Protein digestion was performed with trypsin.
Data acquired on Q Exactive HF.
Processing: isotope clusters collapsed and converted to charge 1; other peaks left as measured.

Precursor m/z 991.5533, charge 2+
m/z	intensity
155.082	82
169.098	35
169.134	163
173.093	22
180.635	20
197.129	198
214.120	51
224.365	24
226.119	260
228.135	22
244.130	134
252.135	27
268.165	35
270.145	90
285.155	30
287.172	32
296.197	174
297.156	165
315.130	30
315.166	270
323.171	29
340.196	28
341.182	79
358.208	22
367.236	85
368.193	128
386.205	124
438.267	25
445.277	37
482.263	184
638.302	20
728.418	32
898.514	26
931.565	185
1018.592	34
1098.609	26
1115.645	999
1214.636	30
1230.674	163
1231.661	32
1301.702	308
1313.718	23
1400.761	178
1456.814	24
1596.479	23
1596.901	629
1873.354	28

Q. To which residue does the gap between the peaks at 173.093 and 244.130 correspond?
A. The spacing of 71.037 matches alanine (A), whose residue mass is 71.037.

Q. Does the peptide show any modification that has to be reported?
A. No, none.

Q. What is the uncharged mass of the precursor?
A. 1981.092 Da, calculated as (m/z − 1.00728) × 2.

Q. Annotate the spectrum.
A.
- b2-H2O, 155.08
- internal-AP, 169.10
- internal-PV-CO, 169.13
- b2, 173.09
- internal-PV, 197.13
- internal-AAA, 214.12
- b3-H2O, 226.12
- internal-LN, 228.14
- b3, 244.13
- internal-APV, 268.17
- a4, 287.17
- internal-PVV, 296.20
- b4-H2O, 297.16
- b4, 315.17
- a5, 358.21
- internal-APVV, 367.24
- b5-H2O, 368.19
- b5, 386.21
- y4, 445.28
- internal-PVVAD, 482.26
- y8, 931.57
- y9, 1018.59
- y10-NH3, 1098.61
- y10, 1115.65
- y11, 1230.67
- y12, 1301.70
- y15, 1596.90

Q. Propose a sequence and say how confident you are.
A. ATAAAPVVADPSPYLLNLAK 99%